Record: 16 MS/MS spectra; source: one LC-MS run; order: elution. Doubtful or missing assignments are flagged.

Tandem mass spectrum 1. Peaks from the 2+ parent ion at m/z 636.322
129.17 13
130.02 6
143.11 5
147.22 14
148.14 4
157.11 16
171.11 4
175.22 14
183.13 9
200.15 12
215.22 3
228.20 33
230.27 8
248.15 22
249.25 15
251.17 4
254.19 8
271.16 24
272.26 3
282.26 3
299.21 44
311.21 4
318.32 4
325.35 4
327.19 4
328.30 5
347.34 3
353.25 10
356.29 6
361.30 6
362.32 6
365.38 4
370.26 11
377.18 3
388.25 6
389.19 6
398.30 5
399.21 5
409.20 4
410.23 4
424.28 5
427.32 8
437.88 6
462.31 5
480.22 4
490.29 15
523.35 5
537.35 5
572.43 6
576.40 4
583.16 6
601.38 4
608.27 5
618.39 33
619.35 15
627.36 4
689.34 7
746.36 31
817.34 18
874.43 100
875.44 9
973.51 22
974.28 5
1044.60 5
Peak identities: 874.43 y9 | 299.21 b4 | 618.39 y5 | 228.20 b3 | 746.36 y7 | 271.16 a4 | 973.51 y10 | 817.34 y8 | 157.11 b2 | 619.35 y5 isotope | 175.22 y1 | 129.17 a2 | 200.15 a3 | 370.26 a5 | 875.44 y9 isotope | 427.32 a6 | 689.34 y6 | 437.88 y9^2+ | 1044.60 y11 | 398.30 b5 | 601.38 y5-NH3 | 627.36 p-H2O^2+ | 318.32 y2 | 409.20 y8^2+
Sequence: VGAAVGAGAGNEE[Methyl]R [medium]; alternatively VGAAVGAGAGNE[Methyl]ER [very low]

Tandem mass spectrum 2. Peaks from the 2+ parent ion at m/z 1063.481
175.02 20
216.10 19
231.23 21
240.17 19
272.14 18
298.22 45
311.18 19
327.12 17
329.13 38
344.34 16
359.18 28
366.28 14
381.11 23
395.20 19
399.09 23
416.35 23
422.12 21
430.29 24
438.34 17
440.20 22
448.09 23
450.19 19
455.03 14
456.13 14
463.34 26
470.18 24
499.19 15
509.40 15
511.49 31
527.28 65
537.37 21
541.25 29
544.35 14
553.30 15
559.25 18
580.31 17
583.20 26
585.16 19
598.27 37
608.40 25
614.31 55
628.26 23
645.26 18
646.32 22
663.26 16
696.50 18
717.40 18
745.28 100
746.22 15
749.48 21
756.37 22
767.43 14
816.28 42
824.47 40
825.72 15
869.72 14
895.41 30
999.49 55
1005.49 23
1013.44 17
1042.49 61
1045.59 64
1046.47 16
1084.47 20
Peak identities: 745.28 y7 | 1042.49 y10 | 816.28 y8 | 541.25 b5-H2O | 628.26 b6-H2O | 756.37 b7-H2O | 646.32 b6 | 1084.47 b11 | 559.25 b5 | 1013.44 b10
Sequence: EATEQSQPAAAPEAPASE[Methyl]QAE [very low]; alternatively EATEQSQPAAAPEAPASEQAE[Methyl] [very low]

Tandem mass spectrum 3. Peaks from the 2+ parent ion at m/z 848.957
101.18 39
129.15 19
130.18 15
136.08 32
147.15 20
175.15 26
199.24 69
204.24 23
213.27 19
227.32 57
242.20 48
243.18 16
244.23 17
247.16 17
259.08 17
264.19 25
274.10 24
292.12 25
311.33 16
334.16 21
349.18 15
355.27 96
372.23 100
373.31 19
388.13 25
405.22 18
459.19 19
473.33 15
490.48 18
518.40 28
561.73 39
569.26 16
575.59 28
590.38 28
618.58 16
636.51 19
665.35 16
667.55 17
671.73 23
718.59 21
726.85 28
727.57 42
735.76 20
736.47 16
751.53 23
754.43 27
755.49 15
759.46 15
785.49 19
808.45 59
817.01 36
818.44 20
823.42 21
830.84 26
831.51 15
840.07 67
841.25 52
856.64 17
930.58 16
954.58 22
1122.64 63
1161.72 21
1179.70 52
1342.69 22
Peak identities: 372.23 y4 | 355.27 b3 | 199.24 a2 | 840.07 p-H2O^2+ | 1122.64 y11 | 227.32 b2 | 1179.70 y12 | 561.73 y11^2+ | 136.08 imm. Y | 518.40 b4 | 590.38 y12^2+ | 754.43 y7 | 204.24 y2 | 1342.69 y13 | 954.58 y9 | 823.42 y8-H2O | 147.15 y1 | 129.15 y1-H2O | 373.31 y4 isotope | 856.64 b8 | 667.55 y6 | 736.47 y7-H2O | 755.49 y7 isotope | 473.33 y5
Sequence: LLQYGPALSSH[Carbamidomethyl]TPAGK [fairly high]
Chemical formula: C76H121N21O23

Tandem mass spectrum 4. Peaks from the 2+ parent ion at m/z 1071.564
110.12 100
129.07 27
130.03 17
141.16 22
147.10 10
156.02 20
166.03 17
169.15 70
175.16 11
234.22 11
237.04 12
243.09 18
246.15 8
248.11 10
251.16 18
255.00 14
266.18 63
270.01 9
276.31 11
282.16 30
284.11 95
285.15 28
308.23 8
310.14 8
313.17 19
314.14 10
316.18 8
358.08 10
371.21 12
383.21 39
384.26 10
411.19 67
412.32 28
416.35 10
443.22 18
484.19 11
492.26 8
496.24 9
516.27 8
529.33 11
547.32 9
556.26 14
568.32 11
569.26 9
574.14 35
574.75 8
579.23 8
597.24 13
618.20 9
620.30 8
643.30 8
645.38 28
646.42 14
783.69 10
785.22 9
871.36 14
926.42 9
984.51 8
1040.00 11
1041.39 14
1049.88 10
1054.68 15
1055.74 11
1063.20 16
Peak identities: 110.12 imm. H | 284.11 y2 | 169.15 b2 | 411.19 b4 | 266.18 y2-H2O | 383.21 y3 | 574.14 b5 | 282.16 b3 | 645.38 b6 | 129.07 y1-H2O | 141.16 a2 | 1054.68 y9 | 646.42 b6 isotope | 556.26 b5-H2O | 597.24 y5 | 1055.74 y9 isotope | 384.26 y3 isotope | 147.10 y1 | 496.24 y4
Sequence: [Delta:H(2)C(2)]-AAIEYAITNDRDSVTLVHK [fairly high]

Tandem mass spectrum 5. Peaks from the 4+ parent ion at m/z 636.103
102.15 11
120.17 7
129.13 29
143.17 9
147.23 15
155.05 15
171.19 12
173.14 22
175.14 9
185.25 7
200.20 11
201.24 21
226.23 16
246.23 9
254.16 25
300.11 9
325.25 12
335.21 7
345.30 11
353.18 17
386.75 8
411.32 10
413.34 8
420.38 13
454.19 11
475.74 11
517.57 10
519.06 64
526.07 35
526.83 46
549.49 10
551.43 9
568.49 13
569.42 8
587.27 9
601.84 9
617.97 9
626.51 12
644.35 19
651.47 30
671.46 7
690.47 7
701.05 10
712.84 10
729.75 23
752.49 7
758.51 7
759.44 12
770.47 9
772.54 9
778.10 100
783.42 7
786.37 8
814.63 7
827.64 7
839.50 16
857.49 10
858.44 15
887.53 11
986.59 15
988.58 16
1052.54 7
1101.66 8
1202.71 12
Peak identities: 778.10 y15^2+ | 519.06 y15^3+ | 651.47 y12^2+ or b7-H2O | 129.13 y1-H2O | 254.16 b3-H2O | 729.75 y14^2+ | 173.14 a2 or y3^2+ | 201.24 b2 | 644.35 y6 | 988.58 y9 | 839.50 b9-H2O | 147.23 y1 | 986.59 b10 | 568.49 b6 | 1202.71 y11 | 345.30 y3 | 887.53 y8 | 701.05 y13^2+ | 857.49 b9 | 770.47 b8 | 772.54 y7 | 551.43 b6-NH3 or y10^2+ | 246.23 y2 | 1101.66 y10 | 386.75 y7^2+ | 335.21 b7^2+ | 752.49 b8-H2O | 814.63 y24^3+ | 827.64 b17^2+
Sequence: VTAKPATTSEPGVVTLTDKPSDVVK selected as M+1 [high]
Chemical formula: C111H190N28O39

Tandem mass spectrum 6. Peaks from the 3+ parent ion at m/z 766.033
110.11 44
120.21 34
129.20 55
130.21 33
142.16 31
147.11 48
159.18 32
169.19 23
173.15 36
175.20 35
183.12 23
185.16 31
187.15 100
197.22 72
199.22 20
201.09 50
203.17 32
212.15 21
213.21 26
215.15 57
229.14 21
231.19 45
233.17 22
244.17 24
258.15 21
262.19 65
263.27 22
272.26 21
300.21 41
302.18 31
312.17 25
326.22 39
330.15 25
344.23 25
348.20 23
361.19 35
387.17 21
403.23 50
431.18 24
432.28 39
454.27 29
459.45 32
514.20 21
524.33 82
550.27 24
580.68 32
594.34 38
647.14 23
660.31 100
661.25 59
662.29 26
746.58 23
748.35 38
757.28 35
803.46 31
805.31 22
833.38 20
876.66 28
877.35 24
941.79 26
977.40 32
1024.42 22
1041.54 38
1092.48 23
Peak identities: 660.31 y6 | 187.15 a2 | 262.19 y2 | 215.15 b2 | 147.11 y1 | 110.11 imm. H | 432.28 y4 | 326.22 b3-H2O | 1041.54 y17^2+ or y9 | 361.19 y3 | 120.21 imm. F | 977.40 y16^2+ | 159.18 imm. W | 803.46 y13^2+ | 941.79 y15^2+ | 344.23 b3 | 244.17 y2-H2O | 877.35 y14^2+ | 348.20 y9^3+ | 1092.48 y18^2+ | 1024.42 y9-NH3
Sequence: ITEAEFLWQHHQ[Deamidated]DPMAVDK [medium]; alternatively ITEAEFLWQ[Deamidated]HHQDPMAVDK [very low]

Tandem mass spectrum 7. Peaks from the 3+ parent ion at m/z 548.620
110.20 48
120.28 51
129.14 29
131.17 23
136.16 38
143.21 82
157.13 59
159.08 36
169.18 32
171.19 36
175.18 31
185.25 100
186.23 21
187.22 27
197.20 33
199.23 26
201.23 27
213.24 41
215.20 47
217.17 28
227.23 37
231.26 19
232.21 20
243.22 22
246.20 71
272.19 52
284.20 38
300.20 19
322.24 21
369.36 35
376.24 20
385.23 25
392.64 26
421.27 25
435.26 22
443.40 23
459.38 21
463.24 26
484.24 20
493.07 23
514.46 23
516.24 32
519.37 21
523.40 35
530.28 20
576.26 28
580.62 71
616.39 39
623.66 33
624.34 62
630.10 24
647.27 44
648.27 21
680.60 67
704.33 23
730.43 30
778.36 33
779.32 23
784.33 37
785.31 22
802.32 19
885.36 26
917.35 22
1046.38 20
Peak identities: 185.25 y3^2+ | 580.62 y10^2+ | 157.13 y1-H2O | 272.19 b3 | 120.28 imm. F | 110.20 imm. H | 159.08 b2 | 369.36 y3 | 778.36 y14^2+ | 516.24 y4 | 175.18 y1 | 385.23 b4 | 421.27 b8^2+ | 630.10 y11^2+ | 131.17 a2 | 917.35 y8 | 459.38 y8^2+ | 519.37 y14^3+ | 484.24 b5 | 232.21 y2 | 1046.38 y9 | 802.32 y7
Sequence: SALLVLEDGTQFHGR selected as M+1 [low]

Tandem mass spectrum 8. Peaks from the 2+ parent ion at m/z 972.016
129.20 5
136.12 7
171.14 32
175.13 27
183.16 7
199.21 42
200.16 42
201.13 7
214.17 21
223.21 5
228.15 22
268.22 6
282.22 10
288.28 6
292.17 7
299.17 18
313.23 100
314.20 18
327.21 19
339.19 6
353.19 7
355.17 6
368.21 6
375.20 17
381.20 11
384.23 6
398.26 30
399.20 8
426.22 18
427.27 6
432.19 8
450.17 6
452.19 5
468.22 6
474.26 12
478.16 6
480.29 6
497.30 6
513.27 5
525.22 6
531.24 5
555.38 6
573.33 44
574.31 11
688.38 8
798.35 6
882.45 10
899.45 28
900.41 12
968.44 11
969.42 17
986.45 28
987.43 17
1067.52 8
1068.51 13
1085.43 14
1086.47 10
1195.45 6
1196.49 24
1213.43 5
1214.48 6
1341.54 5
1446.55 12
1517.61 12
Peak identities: 313.23 b3 | 573.33 y5 | 199.21 b2 | 171.14 a2 | 398.26 a4 | 986.45 y9 | 899.45 y8 | 175.13 y1 | 1196.49 y11 | 426.22 b4 | 375.20 y3 | 969.42 y9-NH3 | 987.43 y9 isotope | 1085.43 y10 | 1068.51 y10-NH3 | 474.26 y4 | 900.41 y8 isotope | 1446.55 y13 | 1517.61 y14 | 968.44 y9-H2O | 574.31 y5 isotope | 1086.47 y10 isotope | 882.45 y8-NH3 | 688.38 y6 | 1067.52 y10-H2O | 136.12 imm. Y | 288.28 y2 | 555.38 y5-H2O | 497.30 b5 | 427.27 b4 isotope | 480.29 b5-NH3 | 1341.54 y12-H2O
Sequence: VVNIASYQ[Ammonia-loss]VSPNDVVSIR [medium]

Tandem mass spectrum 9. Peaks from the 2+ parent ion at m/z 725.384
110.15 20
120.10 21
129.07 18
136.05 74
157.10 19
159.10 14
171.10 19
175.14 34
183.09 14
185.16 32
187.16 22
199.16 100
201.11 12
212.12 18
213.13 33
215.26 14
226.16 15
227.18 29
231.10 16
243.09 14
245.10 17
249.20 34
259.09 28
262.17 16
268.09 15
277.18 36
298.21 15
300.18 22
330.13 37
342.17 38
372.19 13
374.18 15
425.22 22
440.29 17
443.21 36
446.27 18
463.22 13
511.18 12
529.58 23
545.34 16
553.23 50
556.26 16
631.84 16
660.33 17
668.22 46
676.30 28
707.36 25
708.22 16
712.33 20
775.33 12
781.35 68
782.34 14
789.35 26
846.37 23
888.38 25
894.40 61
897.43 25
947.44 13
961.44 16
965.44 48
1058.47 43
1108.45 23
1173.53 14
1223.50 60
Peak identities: 199.16 a2 | 136.05 imm. Y | 781.35 y6 | 894.40 y7 | 1223.50 y10 | 553.23 y4 | 965.44 y8 | 668.22 y5 | 342.17 b3 | 175.14 y1 | 227.18 b2 | 897.43 b8 | 1108.45 y9 | 425.22 y3 | 157.10 y1-H2O | 245.10 y2-NH3 | 556.26 b5 | 262.17 y2 | 947.44 y8-H2O
Sequence: LIDE[Methyl]ALLDQYSR [fairly high]
Chemical formula: C64H104N16O22

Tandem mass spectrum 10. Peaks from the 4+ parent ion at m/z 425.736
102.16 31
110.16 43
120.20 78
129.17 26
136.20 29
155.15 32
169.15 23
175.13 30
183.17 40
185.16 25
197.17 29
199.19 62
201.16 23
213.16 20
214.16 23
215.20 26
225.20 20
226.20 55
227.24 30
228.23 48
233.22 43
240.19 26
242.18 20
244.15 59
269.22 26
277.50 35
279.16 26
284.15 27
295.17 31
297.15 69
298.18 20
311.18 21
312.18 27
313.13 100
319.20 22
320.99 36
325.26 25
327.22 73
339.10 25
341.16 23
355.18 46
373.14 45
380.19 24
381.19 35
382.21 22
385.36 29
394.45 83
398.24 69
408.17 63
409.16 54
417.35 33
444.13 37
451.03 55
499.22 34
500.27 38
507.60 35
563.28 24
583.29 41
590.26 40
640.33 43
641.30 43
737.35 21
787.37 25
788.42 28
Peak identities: 120.20 imm. F | 398.24 y3-H2O | 244.15 b2 | 451.03 y7^2+ | 373.14 b3 | 110.16 imm. H | 640.33 y5 | 444.13 b4 | 507.60 y8^2+ | 129.17 y1-H2O | 787.37 y6
Sequence: NEEALELLFSHLRK selected as M+1 [high]
Chemical formula: C76H123N21O23

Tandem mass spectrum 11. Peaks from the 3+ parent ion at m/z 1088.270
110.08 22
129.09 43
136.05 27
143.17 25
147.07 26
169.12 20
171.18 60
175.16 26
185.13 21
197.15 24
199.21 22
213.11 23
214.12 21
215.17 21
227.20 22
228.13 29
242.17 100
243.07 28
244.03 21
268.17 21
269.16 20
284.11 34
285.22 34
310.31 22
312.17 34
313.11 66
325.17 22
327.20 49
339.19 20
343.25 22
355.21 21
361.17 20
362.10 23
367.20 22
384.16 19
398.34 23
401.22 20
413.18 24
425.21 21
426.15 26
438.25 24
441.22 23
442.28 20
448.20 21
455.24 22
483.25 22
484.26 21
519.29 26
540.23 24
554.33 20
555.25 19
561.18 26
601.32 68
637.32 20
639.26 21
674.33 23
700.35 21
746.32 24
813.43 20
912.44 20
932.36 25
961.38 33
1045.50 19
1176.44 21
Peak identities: 242.17 b3 or y2-H2O | 313.11 b4 | 171.18 b2 | 129.09 y1-H2O | 961.38 y11 | 147.07 y1 | 426.15 b5 | 519.29 y5 | 746.32 y8 | 343.25 y3-H2O | 110.08 imm. H | 483.25 b6 | 1176.44 y13 | 448.20 y4 | 361.17 y3 | 637.32 b8-H2O | 554.33 b7 | 1045.50 y12-NH3
Sequence: VAAALGATLLLEHC[Carbamidomethyl]KPDVIINTGSAGGLASTLK selected as M+1 [fairly high]
Chemical formula: C143H245N39O45S

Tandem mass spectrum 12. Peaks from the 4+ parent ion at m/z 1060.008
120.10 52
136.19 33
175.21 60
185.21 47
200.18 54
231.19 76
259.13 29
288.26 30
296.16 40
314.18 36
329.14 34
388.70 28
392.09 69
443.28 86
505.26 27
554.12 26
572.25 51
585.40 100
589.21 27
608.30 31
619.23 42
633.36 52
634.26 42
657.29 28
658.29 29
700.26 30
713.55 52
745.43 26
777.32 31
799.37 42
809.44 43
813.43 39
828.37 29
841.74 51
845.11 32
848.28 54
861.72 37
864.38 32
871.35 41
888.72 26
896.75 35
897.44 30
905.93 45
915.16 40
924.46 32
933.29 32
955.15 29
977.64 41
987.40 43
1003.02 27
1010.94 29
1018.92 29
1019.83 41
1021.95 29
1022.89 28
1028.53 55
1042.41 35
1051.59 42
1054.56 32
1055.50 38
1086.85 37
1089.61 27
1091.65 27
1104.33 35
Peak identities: 585.40 y5 | 231.19 b2 | 175.21 y1 | 120.10 imm. F | 713.55 y6 | 1086.85 y18^2+ | 136.19 imm. Y | 288.26 y2 | 1089.61 y9
Sequence: TEIPFM[Oxidation]LQSGFPSEEEQVAQYQGMLQM[Dioxidation]FNDKPVTLR [very low]; alternatively TEIPFM[Oxidation]LQSGFPSEEEQVAQYQGM[Dioxidation]LQMFNDKPVTLR [very low]

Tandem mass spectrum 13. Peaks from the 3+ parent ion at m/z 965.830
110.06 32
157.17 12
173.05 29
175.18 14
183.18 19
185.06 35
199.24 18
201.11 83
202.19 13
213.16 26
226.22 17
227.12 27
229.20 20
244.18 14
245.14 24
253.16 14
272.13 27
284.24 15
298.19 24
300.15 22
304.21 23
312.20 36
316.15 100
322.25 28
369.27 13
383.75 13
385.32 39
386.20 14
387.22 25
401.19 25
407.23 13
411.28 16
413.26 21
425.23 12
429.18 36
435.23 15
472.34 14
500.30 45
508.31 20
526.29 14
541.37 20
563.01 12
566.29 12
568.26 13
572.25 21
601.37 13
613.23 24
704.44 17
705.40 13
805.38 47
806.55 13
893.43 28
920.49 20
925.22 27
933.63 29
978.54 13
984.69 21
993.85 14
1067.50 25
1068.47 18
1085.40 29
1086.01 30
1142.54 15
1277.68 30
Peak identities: 316.15 b3 | 201.11 b2 | 805.38 y7 | 500.30 b5 | 385.32 y3 | 429.18 b4 | 110.06 imm. H | 1086.01 y18^2+ | 1277.68 y11 | 173.05 a2 | 272.13 y2 | 925.22 y15^2+ | 1067.50 y9 | 401.19 a4 | 613.23 b6 | 541.37 y5 | 920.49 y8 | 1068.47 y9 isotope | 704.44 y6 | 1142.54 y19^2+ | 175.18 y1 | 386.20 y3 isotope | 806.55 y7 isotope
Sequence: AEDIALLPSHPQW[Dioxidation]QPIFDTYGVLPR [fairly high]
Chemical formula: C134H199N33O39

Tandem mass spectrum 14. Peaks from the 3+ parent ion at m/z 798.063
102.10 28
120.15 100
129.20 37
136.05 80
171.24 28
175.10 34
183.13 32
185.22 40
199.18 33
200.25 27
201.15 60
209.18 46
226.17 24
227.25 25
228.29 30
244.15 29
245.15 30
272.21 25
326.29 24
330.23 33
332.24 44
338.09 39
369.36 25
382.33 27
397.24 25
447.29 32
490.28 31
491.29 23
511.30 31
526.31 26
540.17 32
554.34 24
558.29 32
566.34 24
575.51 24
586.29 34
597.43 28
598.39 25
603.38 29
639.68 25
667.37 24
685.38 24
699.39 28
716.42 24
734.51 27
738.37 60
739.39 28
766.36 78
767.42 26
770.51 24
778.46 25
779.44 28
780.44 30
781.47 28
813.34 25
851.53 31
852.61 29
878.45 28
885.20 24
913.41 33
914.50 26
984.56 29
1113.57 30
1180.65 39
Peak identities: 120.15 imm. F | 136.05 imm. Y | 766.36 b7 | 738.37 y6 | 209.18 b2 | 332.24 y3 | 1180.65 y10 | 338.09 b3 | 129.20 y1-H2O | 913.41 b8 | 558.29 y5-NH3 | 447.29 y4 | 851.53 y7 | 1113.57 b10 | 984.56 b9 | 739.39 y6 isotope | 767.42 b7 isotope | 566.34 b5 | 226.17 b4^2+ | 667.37 a6
Sequence: AHELDEAFAEVTDLIYQN[Deamidated]GKK [high]
Chemical formula: C106H162N26O37

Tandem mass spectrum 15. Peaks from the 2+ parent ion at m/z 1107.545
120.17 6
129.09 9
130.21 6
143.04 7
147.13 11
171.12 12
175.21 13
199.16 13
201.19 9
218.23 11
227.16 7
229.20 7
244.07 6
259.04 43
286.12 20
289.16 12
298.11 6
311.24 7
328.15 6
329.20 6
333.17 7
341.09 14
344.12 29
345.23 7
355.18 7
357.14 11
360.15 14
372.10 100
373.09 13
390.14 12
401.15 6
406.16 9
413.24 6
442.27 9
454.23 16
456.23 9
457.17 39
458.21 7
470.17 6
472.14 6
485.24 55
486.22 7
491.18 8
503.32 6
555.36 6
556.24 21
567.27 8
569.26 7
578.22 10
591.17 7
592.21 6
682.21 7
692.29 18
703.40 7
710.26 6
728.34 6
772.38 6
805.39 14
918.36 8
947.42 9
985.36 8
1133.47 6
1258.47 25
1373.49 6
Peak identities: nothing assigned
Sequence: no peptide assigned

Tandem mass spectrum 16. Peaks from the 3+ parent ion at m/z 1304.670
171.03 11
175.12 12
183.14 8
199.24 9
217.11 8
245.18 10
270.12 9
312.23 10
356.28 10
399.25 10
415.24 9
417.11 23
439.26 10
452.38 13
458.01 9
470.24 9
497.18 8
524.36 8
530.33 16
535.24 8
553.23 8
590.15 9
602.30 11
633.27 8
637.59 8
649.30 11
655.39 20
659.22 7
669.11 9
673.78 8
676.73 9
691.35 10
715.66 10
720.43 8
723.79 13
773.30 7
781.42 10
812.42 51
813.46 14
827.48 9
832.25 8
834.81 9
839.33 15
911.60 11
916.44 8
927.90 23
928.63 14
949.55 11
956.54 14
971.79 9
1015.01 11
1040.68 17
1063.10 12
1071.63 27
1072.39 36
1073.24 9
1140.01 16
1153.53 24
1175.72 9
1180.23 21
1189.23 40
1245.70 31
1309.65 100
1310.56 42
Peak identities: 1309.65 y12 | 812.42 y7 | 1310.56 y12 isotope | 1189.23 b21^2+ | 1072.39 b19^2+ | 1245.70 b22^2+ | 1071.63 b9 | 1153.53 b20^2+ | 417.11 b4 | 927.90 b16^2+ | 1180.23 b21-H2O^2+ | 655.39 y12^2+ | 1040.68 y9 | 530.33 b5 | 813.46 y7 isotope | 1063.10 b19-H2O^2+ | 175.12 y1 | 602.30 y5 | 1015.01 b18^2+ | 911.60 y8 | 649.30 a6 | 245.18 b2 | 971.79 b17^2+ | 834.81 b14^2+ | 217.11 a2 | 659.22 b6-H2O
Sequence: [Delta:H(2)C(2)]-FAGDLFHTRPLEEEADSSNYALIPTAEVPLTNLVR [medium]

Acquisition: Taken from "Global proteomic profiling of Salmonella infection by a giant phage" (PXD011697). The sample was sourced from Salmonella phage SPN3US. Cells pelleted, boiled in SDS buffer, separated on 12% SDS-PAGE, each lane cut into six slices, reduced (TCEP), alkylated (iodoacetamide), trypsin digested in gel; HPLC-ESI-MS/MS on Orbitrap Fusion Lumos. Conditions of this sample: material: cells; medium: M9CA medium with glucose. Protein cleavage by trypsin. Measurements were performed with Orbitrap Fusion Lumos as the instrument. Fragments were measured at unit resolution, so match them within 0.5 m/z.